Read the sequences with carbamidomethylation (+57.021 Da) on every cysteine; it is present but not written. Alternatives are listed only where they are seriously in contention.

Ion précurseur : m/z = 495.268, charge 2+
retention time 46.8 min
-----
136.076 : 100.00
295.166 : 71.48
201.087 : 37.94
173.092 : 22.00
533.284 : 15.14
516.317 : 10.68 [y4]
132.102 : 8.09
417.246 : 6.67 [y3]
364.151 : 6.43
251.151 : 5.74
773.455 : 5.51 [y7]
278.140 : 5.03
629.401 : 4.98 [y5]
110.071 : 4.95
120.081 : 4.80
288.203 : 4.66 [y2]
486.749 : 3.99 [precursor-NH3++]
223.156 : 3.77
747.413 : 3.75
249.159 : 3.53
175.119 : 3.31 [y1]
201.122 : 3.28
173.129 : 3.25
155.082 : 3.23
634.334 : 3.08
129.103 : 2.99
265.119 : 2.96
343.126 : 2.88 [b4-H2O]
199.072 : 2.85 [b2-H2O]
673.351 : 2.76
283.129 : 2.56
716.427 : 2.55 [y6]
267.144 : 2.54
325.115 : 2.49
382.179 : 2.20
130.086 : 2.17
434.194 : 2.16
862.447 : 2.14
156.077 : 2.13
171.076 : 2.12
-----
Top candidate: ESGSLVEIR [90%]
Mods: none; Taxon: Danio rerio; Cleavage: one end was not made by the enzyme

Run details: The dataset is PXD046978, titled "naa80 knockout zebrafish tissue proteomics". The sample is from Danio rerio. Conditions of this sample: material: gut; genotype: wild type. Enzyme: trypsin. Acquisition: HCD on Orbitrap Exploris 480.